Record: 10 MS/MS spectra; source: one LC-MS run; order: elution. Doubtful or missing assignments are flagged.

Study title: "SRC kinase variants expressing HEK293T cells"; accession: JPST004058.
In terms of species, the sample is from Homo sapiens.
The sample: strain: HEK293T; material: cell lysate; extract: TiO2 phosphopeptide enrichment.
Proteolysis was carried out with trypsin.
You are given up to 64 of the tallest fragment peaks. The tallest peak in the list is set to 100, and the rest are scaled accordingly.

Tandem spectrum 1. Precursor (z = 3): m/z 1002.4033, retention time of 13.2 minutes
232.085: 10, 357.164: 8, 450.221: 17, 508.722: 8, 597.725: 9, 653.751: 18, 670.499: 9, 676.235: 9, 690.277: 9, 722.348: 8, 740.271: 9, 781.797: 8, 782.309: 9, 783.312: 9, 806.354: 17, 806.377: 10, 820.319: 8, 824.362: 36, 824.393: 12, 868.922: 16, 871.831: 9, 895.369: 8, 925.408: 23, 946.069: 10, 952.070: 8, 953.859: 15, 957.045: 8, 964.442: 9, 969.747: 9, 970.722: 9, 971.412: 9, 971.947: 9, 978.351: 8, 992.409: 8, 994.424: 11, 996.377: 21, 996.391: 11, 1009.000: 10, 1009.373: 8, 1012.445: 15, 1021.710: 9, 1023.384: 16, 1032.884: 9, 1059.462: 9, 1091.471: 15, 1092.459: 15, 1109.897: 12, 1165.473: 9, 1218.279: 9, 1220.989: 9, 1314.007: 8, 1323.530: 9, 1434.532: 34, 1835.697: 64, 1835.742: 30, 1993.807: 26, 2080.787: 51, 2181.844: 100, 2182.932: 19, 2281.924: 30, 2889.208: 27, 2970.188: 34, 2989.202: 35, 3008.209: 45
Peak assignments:
m/z 2181.844: y21
m/z 1835.697: y17
m/z 2080.787: y20
m/z 824.362: b9
m/z 1434.532: y13
m/z 925.408: b10
m/z 2182.932: y22-98
m/z 653.751: y12^2
m/z 450.221: y4
m/z 806.354: b9-18
m/z 953.859: y18^2
m/z 1012.445: b11
m/z 994.424: b11-18
m/z 996.391: precursor-18^3
m/z 969.747: precursor-98^3
m/z 781.797: y14^2
Proposed peptide: SSSTSSSTVTSSAGSEQQNQSS(+79.97)SGSESTDK
Probability correct: 30%
Other possibilities: SSSTSSSTVTSSAGSEQQNQSSS(+79.97)GSESTDK (prob. 25%); SSSTSSSTVTSSAGSEQQNQS(+79.97)SSGSESTDK (prob. 20%); SSSTSSSTVTSSAGSEQQNQSSSGS(+79.97)ESTDK (prob. 15%)
Same sequence; the site is what is uncertain.
Source protein: RING1 and YY1-binding protein (RYBP, Q8N488)

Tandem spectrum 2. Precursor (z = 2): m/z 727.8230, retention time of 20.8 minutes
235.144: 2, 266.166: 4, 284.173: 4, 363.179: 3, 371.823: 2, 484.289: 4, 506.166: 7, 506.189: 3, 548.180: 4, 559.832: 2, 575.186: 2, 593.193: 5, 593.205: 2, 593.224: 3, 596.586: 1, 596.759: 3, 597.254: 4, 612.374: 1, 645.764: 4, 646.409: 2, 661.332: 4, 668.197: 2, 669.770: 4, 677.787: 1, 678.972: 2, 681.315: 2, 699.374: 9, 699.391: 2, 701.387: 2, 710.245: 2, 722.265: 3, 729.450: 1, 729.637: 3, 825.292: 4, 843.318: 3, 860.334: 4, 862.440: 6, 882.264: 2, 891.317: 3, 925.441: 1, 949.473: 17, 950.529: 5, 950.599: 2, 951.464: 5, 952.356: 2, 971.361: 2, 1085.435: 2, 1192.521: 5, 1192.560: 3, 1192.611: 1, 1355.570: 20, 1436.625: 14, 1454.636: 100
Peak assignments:
m/z 1454.636: precursor
m/z 1355.570: y10
m/z 949.473: y8
m/z 699.374: y6
m/z 506.166: b3
m/z 862.440: y7
m/z 1192.521: y9
m/z 284.173: y2
m/z 645.764: b10-18^2
m/z 825.292: b6-18
m/z 669.770: y10-17^2
m/z 484.289: y4
m/z 596.759: y9^2
m/z 235.144: a2
m/z 575.186: b4-18
m/z 971.361: b7
m/z 593.205: b4
Proposed peptide: VYY(+79.97)SYSQISHK
Probability correct: 98%
Intensity explained: 66% | Bonds covered: 7 of 10 | Source protein: Tuftelin-interacting protein 11 (TFIP11, Q9UBB9) | Order taken from the database: S6-Q7, I8-S9, H10-K11

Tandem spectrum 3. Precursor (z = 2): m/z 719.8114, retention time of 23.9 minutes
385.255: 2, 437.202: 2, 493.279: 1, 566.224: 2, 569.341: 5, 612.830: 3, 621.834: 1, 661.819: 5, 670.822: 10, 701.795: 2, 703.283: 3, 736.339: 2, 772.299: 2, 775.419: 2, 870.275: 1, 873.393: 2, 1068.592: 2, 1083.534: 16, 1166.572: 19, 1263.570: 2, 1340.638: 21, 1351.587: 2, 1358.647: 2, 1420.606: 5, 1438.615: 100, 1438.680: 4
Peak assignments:
m/z 1438.615: precursor
m/z 1166.572: y10-98
m/z 1083.534: y9
m/z 670.822: precursor-98^2
m/z 569.341: y5
m/z 703.283: b6
m/z 775.419: y7-98
m/z 772.299: b7-98
m/z 1351.587: y11
m/z 437.202: y7^2
m/z 873.393: y7
m/z 736.339: y6
m/z 385.255: y3
m/z 566.224: b5
m/z 870.275: b7
m/z 493.279: y9-98^2
Proposed peptide: SST(+79.97)PLHS(+79.97)PSPIR
Probability correct: 90%
Other possibilities: SS(+79.97)TPLHS(+79.97)PSPIR (prob. 5%)
Same sequence; the site is what is uncertain.
Intensity explained: 78% | Bonds covered: 6 of 11 | Source protein: BAG family molecular chaperone regulator 3 (BAG3, O95817) | Order taken from the database: S2-T3, P4-L5, P8-S9, P10-R12

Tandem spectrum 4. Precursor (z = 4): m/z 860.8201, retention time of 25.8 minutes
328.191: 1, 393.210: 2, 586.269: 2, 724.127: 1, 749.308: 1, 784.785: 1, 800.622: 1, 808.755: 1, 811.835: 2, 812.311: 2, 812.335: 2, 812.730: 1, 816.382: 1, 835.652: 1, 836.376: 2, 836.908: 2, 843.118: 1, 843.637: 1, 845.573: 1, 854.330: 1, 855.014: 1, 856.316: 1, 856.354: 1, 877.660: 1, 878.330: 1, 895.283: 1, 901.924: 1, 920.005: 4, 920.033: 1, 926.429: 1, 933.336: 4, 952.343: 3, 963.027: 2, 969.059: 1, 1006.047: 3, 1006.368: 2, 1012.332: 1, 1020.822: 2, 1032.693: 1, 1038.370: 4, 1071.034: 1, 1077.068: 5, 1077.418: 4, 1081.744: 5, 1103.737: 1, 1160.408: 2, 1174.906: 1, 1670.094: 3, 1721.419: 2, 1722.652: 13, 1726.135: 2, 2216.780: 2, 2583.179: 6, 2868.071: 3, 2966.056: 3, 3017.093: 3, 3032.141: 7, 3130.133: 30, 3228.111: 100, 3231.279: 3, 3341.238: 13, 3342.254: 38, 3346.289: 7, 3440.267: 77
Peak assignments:
m/z 3228.111: y25
m/z 3440.267: precursor
m/z 3342.254: y26 isotope
m/z 3130.133: y25-98
m/z 3341.238: y26
m/z 1038.370: y24^3
m/z 933.336: y21^3
m/z 1077.418: b9-18
m/z 2966.056: y23-18
m/z 952.343: y22^3
m/z 586.269: b5
m/z 812.311: y12^2
m/z 2216.780: y17
m/z 856.316: precursor-18^4
m/z 877.660: y20^3
m/z 328.191: b3
Proposed peptide: VLDEEGS(+79.97)EREFDEDSDEKEEEEDT(+79.97)YEK
Probability correct: 20%
Other possibilities: VLDEEGS(+79.97)EREFDEDSDEKEEEEDTY(+79.97)EK (prob. 20%); VLDEEGSEREFDEDS(+79.97)DEKEEEEDTY(+79.97)EK (prob. 20%); VLDEEGSEREFDEDS(+79.97)DEKEEEEDT(+79.97)YEK (prob. 15%); something else (prob. 25%)
Same sequence; the site is what is uncertain.

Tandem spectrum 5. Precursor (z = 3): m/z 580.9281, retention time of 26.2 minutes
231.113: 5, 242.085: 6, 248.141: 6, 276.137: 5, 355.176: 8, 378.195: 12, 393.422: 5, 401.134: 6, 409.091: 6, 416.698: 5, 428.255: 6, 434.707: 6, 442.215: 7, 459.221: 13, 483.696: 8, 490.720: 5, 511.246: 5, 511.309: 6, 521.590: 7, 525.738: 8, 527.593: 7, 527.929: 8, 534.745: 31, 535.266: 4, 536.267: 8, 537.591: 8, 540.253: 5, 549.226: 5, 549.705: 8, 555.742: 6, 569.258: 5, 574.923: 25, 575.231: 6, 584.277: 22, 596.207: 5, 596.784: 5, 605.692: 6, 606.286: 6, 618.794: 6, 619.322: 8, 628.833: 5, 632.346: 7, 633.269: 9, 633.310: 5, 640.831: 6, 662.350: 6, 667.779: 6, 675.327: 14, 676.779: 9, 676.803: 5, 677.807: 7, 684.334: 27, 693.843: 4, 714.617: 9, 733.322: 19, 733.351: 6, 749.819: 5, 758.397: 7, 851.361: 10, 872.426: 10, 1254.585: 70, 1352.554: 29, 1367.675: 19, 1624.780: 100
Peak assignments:
m/z 1254.585: y11-98
m/z 534.745: y9-98^2
m/z 1352.554: y11
m/z 684.334: y12-98^2
m/z 574.923: precursor-18^3
m/z 584.277: y10-98^2
m/z 1367.675: y12-98
m/z 733.322: y12^2
m/z 459.221: b4-17
m/z 872.426: b8-18
m/z 851.361: y6
m/z 676.779: y11^2
m/z 633.269: y10^2
m/z 483.696: y7^2
m/z 434.707: y7-98^2
m/z 248.141: a2
m/z 667.779: y11-18^2
m/z 575.231: y9-17^2
m/z 276.137: b2
Proposed peptide: QFLSVAEDTS(+79.97)DHRR
Probability correct: 60%
Other possibilities: QFLSVAEDT(+79.97)SDHRR (prob. 30%)
Same sequence; the site is what is uncertain.
Source protein: HEAT repeat-containing protein 6 (HEATR6, Q6AI08)

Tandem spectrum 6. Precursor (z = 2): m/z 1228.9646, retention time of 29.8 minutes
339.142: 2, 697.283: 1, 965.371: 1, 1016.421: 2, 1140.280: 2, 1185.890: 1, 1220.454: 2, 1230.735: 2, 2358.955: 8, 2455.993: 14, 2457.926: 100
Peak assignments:
m/z 1220.454: precursor-17^2
m/z 697.283: b6
m/z 965.371: y10
Proposed peptide: SMDSYLNQSYGMDNHS(+79.97)GGGGGSR
Probability correct: 25%
Other possibilities: SMDSYLNQSYGMDNHSGGGGGS(+79.97)R (prob. 25%); SMDSYLNQSY(+79.97)GMDNHSGGGGGSR (prob. 5%); something else (prob. 45%)
Same sequence; the site is what is uncertain.

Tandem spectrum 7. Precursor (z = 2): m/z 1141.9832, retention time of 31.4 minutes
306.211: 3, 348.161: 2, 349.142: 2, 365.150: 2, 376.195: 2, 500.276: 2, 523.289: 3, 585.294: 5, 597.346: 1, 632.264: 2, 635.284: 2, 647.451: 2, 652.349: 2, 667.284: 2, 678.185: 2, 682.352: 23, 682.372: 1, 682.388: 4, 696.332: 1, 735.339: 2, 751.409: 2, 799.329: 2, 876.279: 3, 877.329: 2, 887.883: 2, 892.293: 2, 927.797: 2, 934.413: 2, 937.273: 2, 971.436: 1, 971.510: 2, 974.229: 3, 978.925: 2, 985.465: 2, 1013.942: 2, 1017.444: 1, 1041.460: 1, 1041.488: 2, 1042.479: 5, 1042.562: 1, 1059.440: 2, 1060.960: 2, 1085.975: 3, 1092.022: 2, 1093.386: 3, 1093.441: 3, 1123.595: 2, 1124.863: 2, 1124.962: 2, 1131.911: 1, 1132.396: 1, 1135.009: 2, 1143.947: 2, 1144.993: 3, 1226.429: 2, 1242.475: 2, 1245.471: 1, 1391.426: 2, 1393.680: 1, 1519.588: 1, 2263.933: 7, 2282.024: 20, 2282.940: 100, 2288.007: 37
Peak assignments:
m/z 2282.940: precursor
m/z 682.352: y6
m/z 585.294: y5
m/z 876.279: b7-17
m/z 1041.488: y9
m/z 1242.475: b10
m/z 632.264: b6-18
m/z 365.150: b3
Proposed peptide: YNSLDGY(+79.97)YSVAC(+57.02)QPPSEPR
Probability correct: 45%
Other possibilities: YNSLDGYY(+79.97)SVAC(+57.02)QPPSEPR (prob. 10%); something else (prob. 45%)
Same sequence; the site is what is uncertain.

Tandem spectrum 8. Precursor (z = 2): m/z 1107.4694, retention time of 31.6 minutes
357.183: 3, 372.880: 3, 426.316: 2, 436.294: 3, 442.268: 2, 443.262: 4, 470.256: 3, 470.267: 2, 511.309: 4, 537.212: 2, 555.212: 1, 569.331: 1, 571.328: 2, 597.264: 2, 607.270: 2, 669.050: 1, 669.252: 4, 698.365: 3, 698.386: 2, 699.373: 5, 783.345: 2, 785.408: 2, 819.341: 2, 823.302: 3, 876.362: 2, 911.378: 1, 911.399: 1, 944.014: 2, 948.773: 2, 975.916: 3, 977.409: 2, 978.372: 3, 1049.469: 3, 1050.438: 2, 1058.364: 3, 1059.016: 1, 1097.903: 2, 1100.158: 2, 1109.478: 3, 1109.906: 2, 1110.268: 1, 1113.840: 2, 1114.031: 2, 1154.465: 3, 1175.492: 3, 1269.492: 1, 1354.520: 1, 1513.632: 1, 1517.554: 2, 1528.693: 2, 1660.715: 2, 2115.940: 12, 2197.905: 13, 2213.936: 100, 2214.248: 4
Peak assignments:
m/z 669.252: y6
m/z 823.302: y14^2
m/z 357.183: b3
m/z 1154.465: y10
m/z 698.365: b6
m/z 470.256: b4
m/z 537.212: y5-18
m/z 785.408: b7
m/z 977.409: y17-17^2
m/z 911.378: y8
m/z 555.212: y5
m/z 569.331: b5
m/z 1269.492: y11
Proposed peptide: DQLLVESC(+57.02)DNEELNSS(+79.97)PGK
Probability correct: 70%
Other possibilities: DQLLVESC(+57.02)DNEELNS(+79.97)SPGK (prob. 20%)
Same sequence; the site is what is uncertain.
Source protein: Rho guanine nucleotide exchange factor 26 (ARHGEF26, Q96DR7)

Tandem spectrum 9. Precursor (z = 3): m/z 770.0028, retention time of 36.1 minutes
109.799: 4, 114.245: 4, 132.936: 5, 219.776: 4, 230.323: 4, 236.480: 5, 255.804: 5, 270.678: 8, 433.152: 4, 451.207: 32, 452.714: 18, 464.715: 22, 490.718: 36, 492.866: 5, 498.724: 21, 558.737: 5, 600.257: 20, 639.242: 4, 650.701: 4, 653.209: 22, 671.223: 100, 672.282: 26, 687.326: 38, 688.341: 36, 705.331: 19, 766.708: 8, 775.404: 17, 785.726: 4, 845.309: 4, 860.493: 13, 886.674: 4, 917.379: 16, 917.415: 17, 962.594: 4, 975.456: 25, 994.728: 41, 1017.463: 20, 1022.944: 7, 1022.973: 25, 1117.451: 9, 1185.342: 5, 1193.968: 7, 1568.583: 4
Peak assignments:
m/z 671.223: y5
m/z 975.456: b11
m/z 653.209: y5-18
m/z 705.331: b7
m/z 1117.451: y9
Proposed peptide: YTPSGQAGAAASESLFVSNHAY(+79.97)
Probability correct: 60%
Other possibilities: something else (prob. 40%)

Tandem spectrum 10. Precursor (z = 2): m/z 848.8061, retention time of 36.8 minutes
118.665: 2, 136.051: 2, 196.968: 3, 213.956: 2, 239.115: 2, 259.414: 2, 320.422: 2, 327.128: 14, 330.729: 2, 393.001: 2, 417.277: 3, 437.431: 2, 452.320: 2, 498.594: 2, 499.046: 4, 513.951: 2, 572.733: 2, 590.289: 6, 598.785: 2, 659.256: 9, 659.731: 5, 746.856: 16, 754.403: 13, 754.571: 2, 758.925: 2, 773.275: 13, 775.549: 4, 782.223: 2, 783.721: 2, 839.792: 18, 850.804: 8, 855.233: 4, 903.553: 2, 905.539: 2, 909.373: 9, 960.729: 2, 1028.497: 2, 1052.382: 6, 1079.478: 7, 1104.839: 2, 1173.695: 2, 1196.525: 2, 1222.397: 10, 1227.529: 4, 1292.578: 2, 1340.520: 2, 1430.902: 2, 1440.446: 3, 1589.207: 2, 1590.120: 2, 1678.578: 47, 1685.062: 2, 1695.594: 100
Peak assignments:
m/z 839.792: precursor-18^2
m/z 773.275: y6
m/z 1052.382: b9
Proposed peptide: S(+79.97)SVNSHMTQSTDS(+79.97)R
Probability correct: 15%
Other possibilities: S(+79.97)SVNSHMTQST(+79.97)DSR (prob. 10%); S(+79.97)SVNSHMTQS(+79.97)TDSR (prob. 5%); SSVNSHMT(+79.97)QSTDS(+79.97)R (prob. 5%); something else (prob. 65%)
Same sequence; the site is what is uncertain.